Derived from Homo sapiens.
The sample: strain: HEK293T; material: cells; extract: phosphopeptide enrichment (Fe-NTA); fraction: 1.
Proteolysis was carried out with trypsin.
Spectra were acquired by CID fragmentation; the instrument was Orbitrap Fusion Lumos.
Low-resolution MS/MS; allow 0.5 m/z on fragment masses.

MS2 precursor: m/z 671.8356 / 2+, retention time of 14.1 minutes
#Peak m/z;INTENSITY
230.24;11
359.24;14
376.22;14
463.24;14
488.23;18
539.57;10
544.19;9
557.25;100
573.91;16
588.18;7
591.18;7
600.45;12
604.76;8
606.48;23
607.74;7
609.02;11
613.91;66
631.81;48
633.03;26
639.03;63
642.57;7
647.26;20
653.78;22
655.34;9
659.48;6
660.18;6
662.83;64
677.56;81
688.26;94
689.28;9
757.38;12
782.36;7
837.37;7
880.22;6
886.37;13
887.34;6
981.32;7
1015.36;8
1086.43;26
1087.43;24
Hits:
1. (+229.16)-EES(+79.97)PQSK(+229.16), confident
Modified residues: a TMT 6/10/11-plex tag on the N-terminus, phosphorylation on S3 and a TMT 6/10/11-plex tag on K7
Calculated monoisotopic mass: 1341.6583 Da
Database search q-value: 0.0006
Protein's organism: Homo sapiens
Measured neutral mass: 1341.657 Da
Residues the ladder does not order: E1-E2, P4-Q5
Peak annotations:
mz,ion
376.22,y1
463.24,y2
688.26,y4
488.23,b2
655.34,b3
880.22,b5
757.38,y5-H3PO4
837.37,y5-H2O
886.37,y6-H3PO4
557.25,b3-H3PO4
782.36,b5-H3PO4
359.24,b1 or y1-NH3
662.83,parent-H2O 2+
689.28,y4 isotope
887.34,y6-H3PO4 isotope